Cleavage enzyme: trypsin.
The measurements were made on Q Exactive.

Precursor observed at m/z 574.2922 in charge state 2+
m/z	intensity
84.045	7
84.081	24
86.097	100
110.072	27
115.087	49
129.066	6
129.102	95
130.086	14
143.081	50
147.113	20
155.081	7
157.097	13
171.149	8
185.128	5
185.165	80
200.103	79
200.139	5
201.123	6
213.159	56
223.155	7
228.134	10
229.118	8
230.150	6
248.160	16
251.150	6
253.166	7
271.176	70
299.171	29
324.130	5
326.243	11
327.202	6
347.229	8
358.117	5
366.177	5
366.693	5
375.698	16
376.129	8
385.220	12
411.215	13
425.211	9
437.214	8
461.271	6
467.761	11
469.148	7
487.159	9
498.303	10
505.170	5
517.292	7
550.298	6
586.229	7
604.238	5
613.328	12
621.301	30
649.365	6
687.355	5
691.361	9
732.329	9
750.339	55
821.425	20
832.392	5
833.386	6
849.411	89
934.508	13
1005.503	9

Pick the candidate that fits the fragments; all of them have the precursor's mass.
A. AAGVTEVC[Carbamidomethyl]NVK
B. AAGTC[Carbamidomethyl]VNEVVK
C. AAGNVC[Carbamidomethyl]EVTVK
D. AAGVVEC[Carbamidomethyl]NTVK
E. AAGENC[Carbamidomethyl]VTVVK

D, sequence AAGVVEC[Carbamidomethyl]NTVK.

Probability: 95%
Annotation:
* 84.05 = immonium E-18
* 84.08 = immonium K-17
* 115.09 = a2
* 129.10 = y1-18
* 130.09 = y1-17
* 143.08 = b2
* 147.11 = y1
* 200.10 = b3
* 228.13 = internal AGV
* 271.18 = a4
* 299.17 = b4
* 327.20 = internal AGVV
* 347.23 = y3
* 358.12 = internal C[Carbamidomethyl]NT-18
* 376.13 = internal C[Carbamidomethyl]NT
* 425.21 = y7^2
* 461.27 = y4
* 505.17 = internal EC[Carbamidomethyl]NT
* 621.30 = y5
* 732.33 = y6-18
* 750.34 = y6
* 832.39 = y7-17
* 849.41 = y7
* 1005.50 = y9
Likely interfering peptide: IVIAHDIHTK/2 at m/z 573.84, with b2 213.16, y2 248.16, b3 326.24, y3 385.22, y4 498.30, y5 613.33, b6 649.37, y7 821.43, y8 934.51